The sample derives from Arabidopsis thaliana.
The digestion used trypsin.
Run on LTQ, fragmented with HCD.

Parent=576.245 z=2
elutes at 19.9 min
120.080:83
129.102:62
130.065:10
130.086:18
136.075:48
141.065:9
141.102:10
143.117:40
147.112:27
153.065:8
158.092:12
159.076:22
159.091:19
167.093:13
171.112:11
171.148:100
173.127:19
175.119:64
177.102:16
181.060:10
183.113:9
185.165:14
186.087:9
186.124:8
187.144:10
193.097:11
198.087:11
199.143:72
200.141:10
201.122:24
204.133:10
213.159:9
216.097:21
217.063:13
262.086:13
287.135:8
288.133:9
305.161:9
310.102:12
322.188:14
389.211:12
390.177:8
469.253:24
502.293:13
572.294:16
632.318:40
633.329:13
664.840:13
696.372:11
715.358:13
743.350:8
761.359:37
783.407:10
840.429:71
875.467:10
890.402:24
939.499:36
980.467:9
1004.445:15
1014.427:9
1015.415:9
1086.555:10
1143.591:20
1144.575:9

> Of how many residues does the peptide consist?
It has 8 residues.

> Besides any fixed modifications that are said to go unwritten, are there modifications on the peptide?
Yes, the peptide has oxidation on M1.

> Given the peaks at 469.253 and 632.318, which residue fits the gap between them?
A residue mass of 163.063, that of tyrosine (Y), matches the observed gap of 163.065.

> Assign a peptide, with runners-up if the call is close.
M[Oxidation]NEEYFFR
Posterior probability: 99%

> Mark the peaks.
immonium F 120.080
y1 175.119
immonium Y 136.075
y4 632.318
y5 761.359
y6 890.402
y3 469.253
y7 1004.445
y2 322.188
b2 262.086
y1-NH3 158.092
b2-CH4SO 198.087
y2-NH3 305.161
y5-H2O 743.350

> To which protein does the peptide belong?
Long chain acyl-CoA synthetase 1 (LACS1, O22898), residues 282 to 289; it is shared, with other genes numbering 4.

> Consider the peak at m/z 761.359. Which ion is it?
You are looking at y5 at m/z 761.359, which corresponds to the last 5 residues (EYFFR), charge 1+.